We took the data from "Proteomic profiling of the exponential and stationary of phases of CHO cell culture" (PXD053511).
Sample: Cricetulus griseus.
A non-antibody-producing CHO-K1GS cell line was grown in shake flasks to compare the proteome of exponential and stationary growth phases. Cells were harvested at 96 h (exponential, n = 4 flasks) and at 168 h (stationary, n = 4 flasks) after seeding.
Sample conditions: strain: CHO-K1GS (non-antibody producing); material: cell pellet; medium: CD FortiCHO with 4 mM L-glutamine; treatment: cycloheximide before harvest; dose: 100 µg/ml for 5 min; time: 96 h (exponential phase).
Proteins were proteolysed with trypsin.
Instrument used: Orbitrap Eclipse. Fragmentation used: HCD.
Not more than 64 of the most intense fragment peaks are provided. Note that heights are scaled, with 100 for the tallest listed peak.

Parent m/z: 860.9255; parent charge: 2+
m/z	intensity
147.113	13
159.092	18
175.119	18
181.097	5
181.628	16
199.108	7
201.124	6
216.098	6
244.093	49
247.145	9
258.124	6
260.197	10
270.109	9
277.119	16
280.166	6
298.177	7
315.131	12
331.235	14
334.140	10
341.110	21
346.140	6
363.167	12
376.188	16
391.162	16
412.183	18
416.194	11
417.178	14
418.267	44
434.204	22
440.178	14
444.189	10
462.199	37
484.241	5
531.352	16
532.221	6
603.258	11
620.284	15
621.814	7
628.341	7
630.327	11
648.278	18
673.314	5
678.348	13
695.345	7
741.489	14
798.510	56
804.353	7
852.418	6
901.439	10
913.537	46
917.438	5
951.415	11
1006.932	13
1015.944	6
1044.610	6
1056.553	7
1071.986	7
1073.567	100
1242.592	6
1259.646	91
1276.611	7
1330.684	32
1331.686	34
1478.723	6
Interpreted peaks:
y_1 147.113
imm W 159.092
LS internal 201.124
a_3 216.098
b_3 244.093
AW internal 258.124
y_2 260.197
DGP internal 270.109
EF internal 277.119
y_3 331.235
GEF internal 334.140
a_4 363.167
b_4 391.162
y_4 418.267
a_5 434.204
b_5-H2O 444.189
b_5 462.199
y_5 531.352
a_6 620.284
y_11-NH3++ 621.814
y_11++ 630.327
b_6 648.278
y_7 741.489
y_8 798.510
prec-NH3++ 852.418
y_9 913.537
y_10 1073.567
y_11 1259.646
y_12 1330.684
y_12 iso1 1331.686
Peptide candidates:
- GGEFAWC[Carbamidomethyl]DGPLLSALK (99%)
PTMs: carbamidomethylation on C7; Elemental formula: C78H117N19O23S; Calculated monoisotopic mass: 1719.8290 Da; Precursor error: +4.3 ppm; Intensity explained: 69%; Cleavages seen: 12 of 15; Precursor neutral mass: 1719.836 Da; Order taken from the database: G1-E3, P10-L11